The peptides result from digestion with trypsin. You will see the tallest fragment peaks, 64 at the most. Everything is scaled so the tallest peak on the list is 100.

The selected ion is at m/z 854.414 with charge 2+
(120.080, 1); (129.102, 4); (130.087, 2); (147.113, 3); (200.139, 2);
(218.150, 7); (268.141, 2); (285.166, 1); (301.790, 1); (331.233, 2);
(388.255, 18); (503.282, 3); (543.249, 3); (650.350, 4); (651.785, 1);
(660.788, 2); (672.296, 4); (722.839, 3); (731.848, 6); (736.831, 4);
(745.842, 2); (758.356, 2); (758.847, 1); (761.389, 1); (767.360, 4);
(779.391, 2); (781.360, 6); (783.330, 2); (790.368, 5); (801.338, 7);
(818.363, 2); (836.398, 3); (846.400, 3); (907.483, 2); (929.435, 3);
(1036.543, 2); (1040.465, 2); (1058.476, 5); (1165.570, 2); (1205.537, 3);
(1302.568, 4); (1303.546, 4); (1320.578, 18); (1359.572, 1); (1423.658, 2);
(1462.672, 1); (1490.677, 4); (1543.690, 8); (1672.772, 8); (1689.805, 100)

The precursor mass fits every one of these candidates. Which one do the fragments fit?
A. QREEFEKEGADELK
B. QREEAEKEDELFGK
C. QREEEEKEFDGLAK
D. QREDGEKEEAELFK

QREEEEKEFDGLAK, choice C.

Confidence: high
Fragment annotation: 120.080 (imm. F), 129.102 (y1-H2O), 130.087 (y1-NH3), 147.113 (y1), 200.139 (y2-H2O), 218.150 (y2), 268.141 (b2-NH3), 285.166 (b2), 331.233 (y3), 388.255 (y4), 503.282 (y5), 543.249 (b4), 650.350 (y6), 651.785 (b10-H2O²⁺), 660.788 (b10²⁺), 672.296 (b5), 736.831 (b12-H2O²⁺), 745.842 (b12²⁺), 761.389 (y7-H2O), 779.391 (y7), 781.360 (b13²⁺), 783.330 (b6-H2O), 801.338 (b6), 907.483 (y8), 929.435 (b7), 1040.465 (b8-H2O), 1058.476 (b8), 1165.570 (y10), 1205.537 (b9), 1302.568 (b10-H2O), 1303.546 (b10-NH3), 1320.578 (b10), 1359.572 (b11-H2O), 1423.658 (y12), 1462.672 (a12), 1490.677 (b12), 1543.690 (b13-H2O)